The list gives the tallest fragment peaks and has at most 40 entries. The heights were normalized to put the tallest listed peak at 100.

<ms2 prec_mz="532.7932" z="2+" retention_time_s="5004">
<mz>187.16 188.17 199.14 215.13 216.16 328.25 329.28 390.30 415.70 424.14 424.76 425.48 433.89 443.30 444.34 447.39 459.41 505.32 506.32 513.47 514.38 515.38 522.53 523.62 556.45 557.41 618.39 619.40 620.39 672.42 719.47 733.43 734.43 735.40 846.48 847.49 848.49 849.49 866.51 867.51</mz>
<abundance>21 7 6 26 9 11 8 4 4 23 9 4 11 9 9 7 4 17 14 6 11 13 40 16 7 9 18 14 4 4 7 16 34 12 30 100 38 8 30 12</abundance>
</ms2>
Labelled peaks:
ion	m/z
y5	618.39
y6 +T	719.47
y7 +F	866.51
y7++	433.89
b2 +VV	199.14
b4 +FT	447.39
b3-H2O	328.25
y7 iso1	867.51
Call: VVFTPSIC[Propionamide]K
ID confidence: 0.65
Neutral mass: 1063.572 Da

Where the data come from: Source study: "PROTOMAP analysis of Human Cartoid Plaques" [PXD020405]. Sample species: Homo sapiens. Conditions of this sample: material: carotid atherosclerotic plaque tissue; clinical group: carotid atherosclerosis; method: SDS-PAGE in-gel tryptic digest, label-free LC-MS/MS; fraction: gel band 22. The proteins had been digested by trypsin. The technique used to fragment the peptides was CID. Fragments were measured at unit resolution, so match them within 0.5 m/z.